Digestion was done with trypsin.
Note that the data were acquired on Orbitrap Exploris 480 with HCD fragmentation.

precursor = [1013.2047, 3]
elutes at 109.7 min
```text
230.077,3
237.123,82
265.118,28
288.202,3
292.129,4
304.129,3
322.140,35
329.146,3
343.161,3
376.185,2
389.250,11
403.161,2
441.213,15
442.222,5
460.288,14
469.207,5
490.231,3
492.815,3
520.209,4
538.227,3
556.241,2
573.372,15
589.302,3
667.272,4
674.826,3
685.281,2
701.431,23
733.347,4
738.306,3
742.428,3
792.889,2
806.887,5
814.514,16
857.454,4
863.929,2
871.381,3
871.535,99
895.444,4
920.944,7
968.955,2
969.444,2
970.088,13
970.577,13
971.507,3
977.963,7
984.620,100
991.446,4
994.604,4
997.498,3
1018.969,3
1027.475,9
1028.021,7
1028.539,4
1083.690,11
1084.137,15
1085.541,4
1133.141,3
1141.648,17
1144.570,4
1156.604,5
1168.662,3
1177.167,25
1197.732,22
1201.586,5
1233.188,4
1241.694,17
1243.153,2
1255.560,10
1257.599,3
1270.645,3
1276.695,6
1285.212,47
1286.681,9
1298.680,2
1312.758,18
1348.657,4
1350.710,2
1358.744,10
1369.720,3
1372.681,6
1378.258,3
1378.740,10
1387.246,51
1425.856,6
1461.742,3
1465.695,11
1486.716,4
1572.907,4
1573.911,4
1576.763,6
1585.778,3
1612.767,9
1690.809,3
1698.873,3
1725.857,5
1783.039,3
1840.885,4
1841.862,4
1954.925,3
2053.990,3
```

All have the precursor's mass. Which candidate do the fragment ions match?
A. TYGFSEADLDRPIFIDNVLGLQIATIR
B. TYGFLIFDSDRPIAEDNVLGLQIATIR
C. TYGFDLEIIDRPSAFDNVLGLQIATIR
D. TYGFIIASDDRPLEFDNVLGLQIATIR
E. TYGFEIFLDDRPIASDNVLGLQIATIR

A
Counting the matched b and y ions gives 39 for A, 24 for B, 24 for C, 24 for D and 24 for E.

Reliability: confident
Fragment ions: {"230.077": "DN internal", "237.123": "a2", "265.118": "b2", "288.202": "y2", "292.129": "GFS internal", "304.129": "b3-H2O", "322.140": "b3", "329.146": "DNV internal", "343.161": "IDN internal", "376.185": "FID internal", "389.250": "y3", "441.213": "a4", "460.288": "y4", "469.207": "b4", "490.231": "FIDN internal", "492.815": "y9^2", "538.227": "b5-H2O", "556.241": "b5", "573.372": "y5", "667.272": "b6-H2O", "685.281": "b6", "701.431": "y6", "733.347": "b13^2", "738.306": "b7-H2O", "806.887": "b14^2", "814.514": "y7", "871.535": "y8", "920.944": "b16^2", "968.955": "b17-H2O^2", "969.444": "b17-NH3^2", "970.088": "y17^2", "977.963": "b17^2", "984.620": "y9", "1083.690": "y10", "1084.137": "y19^2", "1133.141": "y20-NH3^2", "1141.648": "y20^2", "1168.662": "y21-NH3^2", "1177.167": "y21^2", "1197.732": "y11", "1241.694": "y22^2", "1255.560": "b11", "1276.695": "y23-NH3^2", "1285.212": "y23^2", "1312.758": "y12", "1358.744": "y24^2", "1378.740": "y25-NH3^2", "1387.246": "y25^2", "1425.856": "y13", "1465.695": "b13", "1572.907": "y14", "1573.911": "y14 iso1", "1612.767": "b14", "1725.857": "b15", "1783.039": "y16", "1840.885": "b16", "1954.925": "b17", "2053.990": "b18"}